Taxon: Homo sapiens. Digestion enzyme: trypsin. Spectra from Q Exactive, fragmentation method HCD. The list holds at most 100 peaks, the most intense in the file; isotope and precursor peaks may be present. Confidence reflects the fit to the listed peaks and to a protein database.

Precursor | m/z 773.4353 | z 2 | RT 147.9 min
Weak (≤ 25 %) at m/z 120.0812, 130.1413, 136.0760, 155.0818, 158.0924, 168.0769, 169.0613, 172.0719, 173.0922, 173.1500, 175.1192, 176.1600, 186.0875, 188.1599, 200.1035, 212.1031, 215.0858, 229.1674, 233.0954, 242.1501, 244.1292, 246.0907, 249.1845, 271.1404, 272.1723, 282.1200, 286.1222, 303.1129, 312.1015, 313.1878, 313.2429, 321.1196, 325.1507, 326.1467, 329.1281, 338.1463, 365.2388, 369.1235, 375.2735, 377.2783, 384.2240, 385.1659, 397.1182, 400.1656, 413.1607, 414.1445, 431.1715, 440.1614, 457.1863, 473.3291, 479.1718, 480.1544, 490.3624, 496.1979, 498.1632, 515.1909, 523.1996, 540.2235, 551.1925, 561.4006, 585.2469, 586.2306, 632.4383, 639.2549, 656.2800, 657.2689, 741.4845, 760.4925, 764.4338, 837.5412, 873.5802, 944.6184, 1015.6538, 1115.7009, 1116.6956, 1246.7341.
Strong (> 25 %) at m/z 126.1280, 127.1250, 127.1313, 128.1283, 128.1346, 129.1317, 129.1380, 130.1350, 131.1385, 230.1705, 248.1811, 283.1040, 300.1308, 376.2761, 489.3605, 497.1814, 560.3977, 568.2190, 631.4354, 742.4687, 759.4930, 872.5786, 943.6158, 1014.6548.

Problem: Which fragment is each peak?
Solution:
| m/z | ion |
|---|---|
| 376.2761 | y_1+ +K(+229.16) |
| 489.3605 | y_2+ +L |
| 560.3977 | y_3+ +A |
| 631.4354 | y_4+ +A |
| 759.4930 | y_5+ +Q |
| 872.5786 | y_6+ +L |
| 943.6158 | y_7+ +A |
| 1014.6548 | y_8+ +A |
| 1115.7009 | y_9+ +T |
| 1246.7341 | y_10+ +M |
| 186.0875 | b_2+ +QG |
| 300.1308 | b_3+ +N |
| 431.1715 | b_4+ +M |
| 742.4687 | y_5-NH3+ |
| 168.0769 | b_2-H2O+ |
| 169.0613 | b_2-NH3+ |
| 282.1200 | b_3-H2O+ |
| 283.1040 | b_3-NH3+ |
| 413.1607 | b_4-H2O+ |
| 414.1445 | b_4-NH3+ |
| 515.1909 | b_5-NH3+ |
| 585.2469 | b_6-H2O+ |
| 586.2306 | b_6-NH3+ |
| 656.2800 | b_7-H2O+ |
| 657.2689 | b_7-NH3+ |
| 158.0924 | a_2+ |
| 764.4338 | precursor-H2O++ |
| 155.0818 | TA-H2O internal |
| 172.0719 | GN internal |
| 173.0922 | TA internal |
| 200.1035 | QA internal |
| 215.0858 | MT-H2O internal |
| 233.0954 | MT internal |
| 242.1501 | LQ internal |
| 244.1292 | TAA internal |
| 246.0907 | NM internal |
| 271.1404 | QAA internal |
| 303.1129 | GNM internal |
| 313.1878 | ALQ internal |
| 384.2240 | AALQ internal |
| 230.1705 | cleaved tag |
| 126.1280 | tag reporter |
| 127.1250 | tag reporter |
| 127.1313 | tag reporter |
| 128.1283 | tag reporter |
| 128.1346 | tag reporter |
| 129.1317 | tag reporter |
| 129.1380 | tag reporter |
| 130.1350 | tag reporter |
| 130.1413 | tag reporter |
| 131.1385 | tag reporter |
| 377.2783 | y_1+ isotope |
| 490.3624 | y_2+ isotope |
| 561.4006 | y_3+ isotope |
| 632.4383 | y_4+ isotope |
| 760.4925 | y_5+ isotope |
| 873.5802 | y_6+ isotope |
| 944.6184 | y_7+ isotope |
| 1015.6538 | y_8+ isotope |
| 1116.6956 | y_9+ isotope |

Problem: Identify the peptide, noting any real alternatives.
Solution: QGNMTAALQAALK(+229.16) (99%)

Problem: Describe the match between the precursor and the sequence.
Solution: The calculated m/z comes out at 773.4347, for an error of +0.8 ppm.

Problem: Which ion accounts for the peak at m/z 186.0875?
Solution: m/z: 186.0875 | Ion: b_2+ | Description: the first 2 residues (QG), charge 1+

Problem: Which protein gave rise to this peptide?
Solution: Actin-related protein 2/3 complex subunit 5 (ARPC5, O15511), residues 48 to 60.

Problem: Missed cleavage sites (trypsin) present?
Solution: The peptide contains none.